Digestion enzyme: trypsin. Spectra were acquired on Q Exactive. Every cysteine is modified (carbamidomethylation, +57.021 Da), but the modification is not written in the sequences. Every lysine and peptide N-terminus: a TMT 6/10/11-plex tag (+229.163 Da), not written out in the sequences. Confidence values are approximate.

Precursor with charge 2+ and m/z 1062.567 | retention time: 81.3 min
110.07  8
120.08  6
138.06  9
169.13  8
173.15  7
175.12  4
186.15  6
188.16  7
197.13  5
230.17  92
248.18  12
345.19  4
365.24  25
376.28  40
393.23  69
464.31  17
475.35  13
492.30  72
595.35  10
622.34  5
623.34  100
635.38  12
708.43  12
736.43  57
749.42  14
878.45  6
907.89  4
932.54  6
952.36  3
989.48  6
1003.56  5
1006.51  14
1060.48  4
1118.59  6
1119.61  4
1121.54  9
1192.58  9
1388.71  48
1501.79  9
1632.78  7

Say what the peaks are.
internal-PV-CO at 169.13 | internal-PV at 197.13 | cleaved tag at 230.17 | a1 at 365.24 | y1 at 376.28 | b1 at 393.23 | a2 at 464.31 | y2 at 475.35 | b2 at 492.30 | a3 at 595.35 | b3 at 623.34 | y3 at 635.38 | a4 at 708.43 | b4 at 736.43 | y4 at 749.42 | b6 at 932.54 | y6 at 1006.51 | y7 at 1121.54 | y8 at 1192.58 | y10 at 1388.71 | y11 at 1501.79

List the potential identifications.
YVMLPVADQENCVK
How sure: very strong, 99%

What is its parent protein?
Haptoglobin (E3UTY9), residues 239 to 252 (shared; other genes: 4).

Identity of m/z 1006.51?
What appears at m/z 1006.51 is y6, namely the last 6 residues (QENCVK), charge 1+.